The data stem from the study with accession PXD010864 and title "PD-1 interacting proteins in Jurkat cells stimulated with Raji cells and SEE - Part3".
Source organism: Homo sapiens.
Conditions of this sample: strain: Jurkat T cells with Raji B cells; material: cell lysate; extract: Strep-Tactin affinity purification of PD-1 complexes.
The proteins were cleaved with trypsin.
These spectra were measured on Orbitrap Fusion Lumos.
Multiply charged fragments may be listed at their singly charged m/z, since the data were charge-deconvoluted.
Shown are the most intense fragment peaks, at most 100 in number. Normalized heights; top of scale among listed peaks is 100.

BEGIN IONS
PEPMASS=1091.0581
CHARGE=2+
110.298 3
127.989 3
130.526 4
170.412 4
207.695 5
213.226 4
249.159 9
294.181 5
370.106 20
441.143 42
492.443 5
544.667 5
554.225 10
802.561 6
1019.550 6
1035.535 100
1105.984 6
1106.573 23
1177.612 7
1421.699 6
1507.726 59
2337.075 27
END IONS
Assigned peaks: 294.181: y2 +FK, 1035.535: y9, 1106.573: y10 +A, 1177.612: y11 +A, 1507.726: y14 +SEN, 249.159: a2
Putative peptide: LYIGNLSENAAPSDLESIFK (90%)
Modified residues: none
Molecular formula: C98H153N23O33
Calculated monoisotopic mass: 2180.1001 Da
Mass error: +0.7 ppm
Intensity explained: 57%
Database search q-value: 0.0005
Organism: Homo sapiens
Observed mass: 2180.102 Da
Residues whose order the peaks leave open: L1-L6, S7-N9, P12-I18, F19-K20